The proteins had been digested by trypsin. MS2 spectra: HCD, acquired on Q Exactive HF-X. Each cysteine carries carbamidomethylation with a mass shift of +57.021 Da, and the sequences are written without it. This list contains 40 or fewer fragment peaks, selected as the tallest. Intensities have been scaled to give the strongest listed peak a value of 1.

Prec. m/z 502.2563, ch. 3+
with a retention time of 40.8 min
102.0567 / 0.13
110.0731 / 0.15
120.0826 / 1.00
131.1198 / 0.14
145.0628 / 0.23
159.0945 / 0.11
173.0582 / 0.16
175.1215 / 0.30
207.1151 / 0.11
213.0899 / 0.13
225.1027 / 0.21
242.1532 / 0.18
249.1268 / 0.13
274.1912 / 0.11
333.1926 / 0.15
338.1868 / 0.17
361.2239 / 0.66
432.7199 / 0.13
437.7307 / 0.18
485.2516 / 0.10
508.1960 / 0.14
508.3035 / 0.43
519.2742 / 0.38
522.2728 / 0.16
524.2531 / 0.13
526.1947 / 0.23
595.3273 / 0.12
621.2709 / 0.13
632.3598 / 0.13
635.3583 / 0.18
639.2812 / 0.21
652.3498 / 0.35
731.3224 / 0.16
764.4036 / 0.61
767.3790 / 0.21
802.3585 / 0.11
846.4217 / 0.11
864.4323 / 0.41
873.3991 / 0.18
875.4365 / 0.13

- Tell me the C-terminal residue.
  It is arginine (R).

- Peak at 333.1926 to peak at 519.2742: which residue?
  The residue matching the gap of 186.0816 is tryptophan (W), residue mass 186.0793.

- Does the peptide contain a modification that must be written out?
  No, none to report.

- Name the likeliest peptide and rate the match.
  RAQEMDAAIWGTR [99%]

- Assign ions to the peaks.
  175.1215	y1
333.1926	y3
519.2742	y4
632.3598	y5
485.2516	b4
731.3224	b6
802.3585	b7
873.3991	b8
102.0567	Imm-E
159.0945	Imm-W